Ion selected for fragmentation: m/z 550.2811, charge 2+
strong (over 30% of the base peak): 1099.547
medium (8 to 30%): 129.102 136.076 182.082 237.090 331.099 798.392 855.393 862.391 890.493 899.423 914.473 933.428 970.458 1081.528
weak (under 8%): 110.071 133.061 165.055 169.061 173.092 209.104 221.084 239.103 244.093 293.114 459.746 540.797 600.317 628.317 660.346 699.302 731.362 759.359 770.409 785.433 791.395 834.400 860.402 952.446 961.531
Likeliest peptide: GQEGKYRVY (confidence 90%)
Mass error: +1.7 ppm | Share of listed intensity explained: 12% | Bond coverage: 4 of 8 | Protein: Nucleosome-remodeling factor subunit BPTF (BPTF, Q12830) | Protein positions: 843-851 | Species: Homo sapiens | Neutral mass: 1098.548 Da | Residues whose order the peaks leave open: G1-Q2, G4-K5, Y6-V8
Ions assigned:
182.082 y1 +Y
600.317 y4 +YRV
785.433 y6 +GK
914.473 y7 +E
459.746 b8++
169.061 b2-NH3
136.076 imm. Y

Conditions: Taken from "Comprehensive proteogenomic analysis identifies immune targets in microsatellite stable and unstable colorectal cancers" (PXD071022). Sample species: Homo sapiens. Sample conditions: material: primary tumor tissue (colon); clinical group: colorectal adenocarcinoma; extract: HLA class I peptides (W6/32 immunoprecipitation). The workflow contained no protease digestion step. The mass spectrometer was Orbitrap Ascend.